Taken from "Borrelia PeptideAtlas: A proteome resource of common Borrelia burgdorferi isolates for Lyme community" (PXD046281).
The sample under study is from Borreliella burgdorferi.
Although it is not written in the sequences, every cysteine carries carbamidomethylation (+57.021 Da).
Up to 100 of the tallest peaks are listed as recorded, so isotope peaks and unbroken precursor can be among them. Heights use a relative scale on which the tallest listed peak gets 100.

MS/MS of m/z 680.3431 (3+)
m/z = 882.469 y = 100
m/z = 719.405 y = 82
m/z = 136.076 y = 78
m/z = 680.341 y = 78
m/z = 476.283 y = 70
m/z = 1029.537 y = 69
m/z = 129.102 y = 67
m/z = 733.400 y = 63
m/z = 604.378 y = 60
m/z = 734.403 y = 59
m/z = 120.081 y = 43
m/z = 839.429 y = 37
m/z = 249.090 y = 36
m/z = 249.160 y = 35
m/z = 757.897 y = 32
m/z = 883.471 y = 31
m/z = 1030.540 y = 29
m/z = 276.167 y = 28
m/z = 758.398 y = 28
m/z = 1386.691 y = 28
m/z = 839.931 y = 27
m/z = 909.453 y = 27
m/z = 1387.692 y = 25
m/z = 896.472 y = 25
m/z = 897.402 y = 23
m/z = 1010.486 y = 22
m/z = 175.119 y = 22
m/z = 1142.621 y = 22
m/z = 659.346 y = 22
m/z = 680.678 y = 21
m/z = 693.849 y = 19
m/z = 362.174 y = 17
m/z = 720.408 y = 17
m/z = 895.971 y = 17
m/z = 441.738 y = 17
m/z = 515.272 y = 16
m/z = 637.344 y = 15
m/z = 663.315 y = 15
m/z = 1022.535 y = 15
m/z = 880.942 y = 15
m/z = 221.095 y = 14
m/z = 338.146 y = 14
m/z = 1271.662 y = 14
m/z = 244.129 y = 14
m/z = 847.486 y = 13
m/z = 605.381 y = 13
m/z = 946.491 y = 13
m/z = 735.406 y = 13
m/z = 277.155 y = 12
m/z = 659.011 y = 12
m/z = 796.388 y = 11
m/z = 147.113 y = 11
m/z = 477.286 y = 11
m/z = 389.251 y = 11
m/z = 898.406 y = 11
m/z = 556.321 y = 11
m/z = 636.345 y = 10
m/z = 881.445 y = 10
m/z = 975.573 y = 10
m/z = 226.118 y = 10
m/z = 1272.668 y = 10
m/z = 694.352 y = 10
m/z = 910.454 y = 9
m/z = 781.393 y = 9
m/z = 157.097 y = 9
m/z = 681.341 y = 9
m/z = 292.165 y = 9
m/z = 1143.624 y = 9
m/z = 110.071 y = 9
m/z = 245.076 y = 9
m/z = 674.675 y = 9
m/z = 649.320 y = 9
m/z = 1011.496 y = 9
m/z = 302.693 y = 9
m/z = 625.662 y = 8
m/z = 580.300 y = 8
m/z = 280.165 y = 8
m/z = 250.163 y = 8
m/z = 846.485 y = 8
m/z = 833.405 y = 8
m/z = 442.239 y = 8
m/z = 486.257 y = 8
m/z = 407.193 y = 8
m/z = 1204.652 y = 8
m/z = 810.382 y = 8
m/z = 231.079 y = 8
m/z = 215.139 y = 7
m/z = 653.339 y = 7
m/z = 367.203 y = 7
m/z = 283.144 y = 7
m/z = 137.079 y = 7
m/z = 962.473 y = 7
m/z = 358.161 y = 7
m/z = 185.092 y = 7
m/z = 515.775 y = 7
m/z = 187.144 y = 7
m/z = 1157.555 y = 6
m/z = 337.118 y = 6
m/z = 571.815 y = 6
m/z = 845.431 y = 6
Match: M[+15.9949]TLYKDELFYDKSITR
Confidence: confident, 99%
Other contenders: none close
Mods: oxidation on M1
Chemical formula: C92H143N21O29S
Error: -0.3 ppm
Share of listed intensity explained: 74%
Backbone bonds with an ion: 15 of 15
Order not fixed by the main ion series: none
Fragment ions: [(882.469, "y7"), (719.405, "y6"), (136.076, "immonium Y"), (680.341, "prec+++"), (476.283, "y4"), (1029.537, "y8"), (604.378, "y5"), (120.081, "immonium F"), (839.429, "y13++"), (249.090, "b2"), (249.160, "internal LY-CO"), (757.897, "y12++"), (883.471, "y7 M+1"), (1030.540, "y8 M+1"), (276.167, "y2"), (758.398, "y12++ M+1"), (1386.691, "y11"), (839.931, "y13++ M+1"), (1387.692, "y11 M+1"), (896.472, "y14++ M+1"), (897.402, "b7"), (1010.486, "b8"), (175.119, "y1"), (1142.621, "y9"), (659.346, "prec-CH4SO+++ M+1"), (680.678, "prec+++ M+1"), (693.849, "y11++"), (362.174, "b3"), (720.408, "y6 M+1"), (895.971, "y14++"), (441.738, "y7++"), (515.272, "y8++"), (221.095, "a2"), (1271.662, "y10"), (244.129, "internal KD"), (605.381, "y5 M+1"), (946.491, "y15++"), (277.155, "internal LY"), (659.011, "prec-CH4SO+++"), (477.286, "y4 M+1"), (389.251, "y3"), (898.406, "b7 M+1"), (1272.668, "y10 M+1"), (694.352, "y11++ M+1"), (292.165, "internal YK"), (1143.624, "y9 M+1"), (245.076, "internal DE"), (674.675, "prec-NH3+++"), (1011.496, "b8 M+1"), (302.693, "y5++"), (250.163, "internal LY-CO M+1"), (833.405, "b7-CH4SO"), (442.239, "y7++ M+1"), (486.257, "internal KDEL"), (407.193, "internal YKD"), (231.079, "b2-H2O"), (215.139, "internal TL"), (653.339, "b5"), (137.079, "immonium Y M+1"), (358.161, "internal DEL"), (185.092, "b2-CH4SO"), (515.775, "y8++ M+1"), (187.144, "internal TL-CO"), (1157.555, "b9"), (571.815, "y9++")]